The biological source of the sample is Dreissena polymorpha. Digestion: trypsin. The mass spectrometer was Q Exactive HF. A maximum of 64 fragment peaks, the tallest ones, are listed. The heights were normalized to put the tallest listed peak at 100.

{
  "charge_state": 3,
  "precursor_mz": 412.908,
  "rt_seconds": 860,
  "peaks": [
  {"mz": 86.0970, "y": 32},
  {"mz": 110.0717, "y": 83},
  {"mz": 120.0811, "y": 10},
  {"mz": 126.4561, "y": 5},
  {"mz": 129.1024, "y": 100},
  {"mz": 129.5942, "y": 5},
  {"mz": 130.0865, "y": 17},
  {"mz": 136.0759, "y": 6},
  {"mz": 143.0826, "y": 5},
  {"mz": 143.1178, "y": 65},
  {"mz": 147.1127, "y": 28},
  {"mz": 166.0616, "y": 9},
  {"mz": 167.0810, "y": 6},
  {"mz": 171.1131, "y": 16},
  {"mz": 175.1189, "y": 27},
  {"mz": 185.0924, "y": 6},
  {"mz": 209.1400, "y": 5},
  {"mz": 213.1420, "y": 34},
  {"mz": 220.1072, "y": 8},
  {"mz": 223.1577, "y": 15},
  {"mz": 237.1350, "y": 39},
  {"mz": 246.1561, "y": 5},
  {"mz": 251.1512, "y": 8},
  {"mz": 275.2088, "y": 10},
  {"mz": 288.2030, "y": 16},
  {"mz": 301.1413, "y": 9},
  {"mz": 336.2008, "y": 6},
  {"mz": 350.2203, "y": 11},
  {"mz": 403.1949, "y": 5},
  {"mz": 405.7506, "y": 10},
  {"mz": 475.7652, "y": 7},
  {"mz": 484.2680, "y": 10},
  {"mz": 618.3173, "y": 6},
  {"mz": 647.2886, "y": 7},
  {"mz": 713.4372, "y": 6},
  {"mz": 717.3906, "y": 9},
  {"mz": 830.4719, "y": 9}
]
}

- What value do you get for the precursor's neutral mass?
  First m/z − 1.00728, then × 3: 1235.702 Da.

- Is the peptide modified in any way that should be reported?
  Negative.

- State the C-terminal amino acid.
  Lysine, i.e. K.

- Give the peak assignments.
  86.10 imm L/I | 110.07 imm H | 129.10 y1-H2O | 129.59 y2-NH3++ | 130.09 y1-NH3 | 143.12 a2 | 147.11 y1 | 171.11 b2 | 209.14 int(VH-CO) | 237.14 int(VH) | 251.15 int(HI) | 275.21 y2 | 336.20 int(VVH) | 350.22 int(VHI) | 475.77 y8-NH3++ | 484.27 y8++ | 618.32 y5 | 717.39 y6 | 830.47 y7

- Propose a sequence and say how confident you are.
    AVVHIVNNDKK: 99%

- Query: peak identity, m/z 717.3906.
  m/z 717.3906 is identified as y6, representing the last 6 residues (VNNDKK), charge 1+.

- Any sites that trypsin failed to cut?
  Yes, 1; the enzyme did not cut after K10.